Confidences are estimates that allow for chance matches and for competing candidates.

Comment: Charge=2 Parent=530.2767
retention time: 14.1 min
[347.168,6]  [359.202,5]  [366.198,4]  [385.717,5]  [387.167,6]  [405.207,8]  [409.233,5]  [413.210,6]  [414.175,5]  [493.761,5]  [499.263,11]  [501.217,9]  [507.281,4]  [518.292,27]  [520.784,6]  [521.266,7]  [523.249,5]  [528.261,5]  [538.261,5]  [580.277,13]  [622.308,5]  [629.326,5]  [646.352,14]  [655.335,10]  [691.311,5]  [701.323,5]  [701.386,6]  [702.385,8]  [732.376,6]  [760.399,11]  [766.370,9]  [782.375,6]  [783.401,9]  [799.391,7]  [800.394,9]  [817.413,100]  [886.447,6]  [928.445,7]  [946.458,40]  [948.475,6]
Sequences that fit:
  IEGNQLETR | secure
Modified residues: none
Monoisotopic mass: 1058.5356 Da
Error: +3.0 ppm
Bonds covered: 6 of 8
Fragment ions: y3 (405.21) | y4 (518.29) | y5 (646.35) | y6 (760.40) | y7 (817.41) | y8 (946.46) | b6 (655.34) | y5-NH3 (629.33) | y7-H2O (799.39) | y7-NH3 (800.39) | y8-H2O (928.45) | b7-H2O (766.37) | parent-H2O++ (521.27) | GNQL internal (413.21)

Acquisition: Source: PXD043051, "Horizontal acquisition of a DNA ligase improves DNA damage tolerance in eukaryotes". The sample comes from Adineta vaga. Conditions of this sample: material: whole animal soluble protein extract. Proteins were proteolysed with trypsin. Mass spectrometer used: timsTOF Pro.